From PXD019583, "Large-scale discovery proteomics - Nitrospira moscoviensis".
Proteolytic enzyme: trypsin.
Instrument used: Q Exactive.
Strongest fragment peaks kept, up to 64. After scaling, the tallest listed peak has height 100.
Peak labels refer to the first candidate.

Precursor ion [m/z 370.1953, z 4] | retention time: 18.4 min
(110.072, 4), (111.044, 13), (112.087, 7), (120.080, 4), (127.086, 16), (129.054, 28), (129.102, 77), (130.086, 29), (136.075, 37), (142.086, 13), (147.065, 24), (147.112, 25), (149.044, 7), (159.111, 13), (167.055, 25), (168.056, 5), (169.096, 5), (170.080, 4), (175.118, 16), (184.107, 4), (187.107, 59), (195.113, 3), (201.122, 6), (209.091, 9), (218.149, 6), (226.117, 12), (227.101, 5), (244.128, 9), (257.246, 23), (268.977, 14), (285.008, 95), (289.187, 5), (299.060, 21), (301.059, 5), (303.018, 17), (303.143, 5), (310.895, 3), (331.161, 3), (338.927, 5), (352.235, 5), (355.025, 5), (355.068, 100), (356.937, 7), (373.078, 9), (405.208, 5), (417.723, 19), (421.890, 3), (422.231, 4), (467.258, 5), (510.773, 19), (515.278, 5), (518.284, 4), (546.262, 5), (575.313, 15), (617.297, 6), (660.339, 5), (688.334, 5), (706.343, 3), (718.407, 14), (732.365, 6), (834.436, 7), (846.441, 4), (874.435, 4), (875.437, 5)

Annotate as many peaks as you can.
129.102 (y1-H2O+); 187.107 (a2+); 136.075 (Y immonium); 130.086 (y1-NH3+); 147.112 (y1+); 510.773 (y9++); 417.723 (y7++); 834.436 (y7+); 112.087 (R-NH3 immonium); 218.149 (y2+); 201.122 (y2-NH3+); 467.258 (y8++); 546.262 (internal YRPE); 515.278 (y5+); 289.187 (y3+); 421.890 (y11+++); 331.161 (internal DKS)

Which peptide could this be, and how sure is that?
DVDKSVYRPEAAK
Match confidence: 99%
Next best: none found

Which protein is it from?
Dienelactone hydrolase-like enzyme (NITMOv2_1414, A0A0K2GA41), residues 208 to 220.

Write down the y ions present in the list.
y1, y2, y3, y5, y7, y8, y9 and y11.

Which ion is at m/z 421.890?
What appears at m/z 421.890 is y11+++, namely the last 11 residues (DKSVYRPEAAK), charge 3+.

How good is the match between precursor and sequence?
The calculated value is m/z 370.1966, and the resulting error is -3.5 ppm.